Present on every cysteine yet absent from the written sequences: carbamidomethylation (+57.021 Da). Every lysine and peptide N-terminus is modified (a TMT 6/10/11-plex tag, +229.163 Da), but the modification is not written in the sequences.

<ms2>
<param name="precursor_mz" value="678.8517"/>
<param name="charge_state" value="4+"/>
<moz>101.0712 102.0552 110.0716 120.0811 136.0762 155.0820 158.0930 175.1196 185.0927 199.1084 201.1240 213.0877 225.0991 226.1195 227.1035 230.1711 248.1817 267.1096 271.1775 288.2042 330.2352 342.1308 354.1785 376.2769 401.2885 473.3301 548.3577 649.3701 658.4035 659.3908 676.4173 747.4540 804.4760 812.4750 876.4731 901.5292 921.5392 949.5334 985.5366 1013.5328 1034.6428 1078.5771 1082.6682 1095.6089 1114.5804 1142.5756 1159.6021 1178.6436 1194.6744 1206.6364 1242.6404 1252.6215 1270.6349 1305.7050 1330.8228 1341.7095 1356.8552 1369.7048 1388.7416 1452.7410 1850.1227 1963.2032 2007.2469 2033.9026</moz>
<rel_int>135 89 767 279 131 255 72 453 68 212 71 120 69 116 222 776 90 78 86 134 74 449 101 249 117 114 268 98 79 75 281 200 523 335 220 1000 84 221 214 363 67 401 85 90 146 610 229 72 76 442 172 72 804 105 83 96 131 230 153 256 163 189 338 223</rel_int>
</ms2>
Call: GLTM[Oxidation]LDHEQVTPEDPGAQFLIR
Match probability: 0.99
PTMs: oxidation on M4
Elemental formula: C116[13C]4H191N30[15N]O38S
Precursor mass error: -0.5 ppm
Explained intensity: 81%
Protein match: SUMO-activating enzyme subunit 1 (SAE1, Q9UBE0)
Organism: Homo sapiens
Observed mass: 2711.378 Da
Marked peaks: 101.07 [Q immonium]; 102.06 [E immonium]; 110.07 [H immonium]; 120.08 [F immonium]; 155.08 [int PG]; 158.09 [y1-NH3]; 175.12 [y1]; 185.09 [int DP-CO]; 199.11 [int TP]; 201.12 [int VT]; 213.09 [int DP]; 226.12 [int PGA]; 227.10 [int PE]; 230.17 [intact tag]; 267.11 [int HE]; 271.18 [y2-NH3]; 288.20 [y2]; 342.13 [int PED]; 354.18 [int PGAQ]; 401.29 [y3]; 473.33 [a3]; 548.36 [y4]; 659.39 [y5-NH3]; 676.42 [y5]; 747.45 [y6]; 804.48 [y7]; 812.48 [b6-CH4SO]; 876.47 [b6]; 901.53 [y8]; 949.53 [b7-CH4SO]; 985.54 [a7]; 1013.53 [b7]; 1078.58 [b8-CH4SO]; 1114.58 [a8]; 1142.58 [b8]; 1206.64 [b9-CH4SO]; 1242.64 [a9]; 1252.62 [b9-H2O]; 1270.63 [b9]; 1305.71 [b10-CH4SO]; 1341.71 [a10]; 1369.70 [b10]; 1452.74 [b11-H2O]

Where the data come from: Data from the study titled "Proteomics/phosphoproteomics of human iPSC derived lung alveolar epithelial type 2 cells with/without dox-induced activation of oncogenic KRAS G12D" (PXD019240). This one is from Homo sapiens. Recorded for this sample: strain: iPSC line with NKX2-1 GFP and SFTPC tdTomato reporters; material: iPSC-derived alveolar epithelial type 2 cells; genotype: doxycycline-inducible KRAS G12D in AAVS1; extract: whole proteome; tmt mix: doxycycline vs vehicle. Protease used: trypsin. For these measurements the instrument was Q Exactive HF-X. Fragment m/z values are singly charged equivalents where a charge could be assigned, and as recorded otherwise.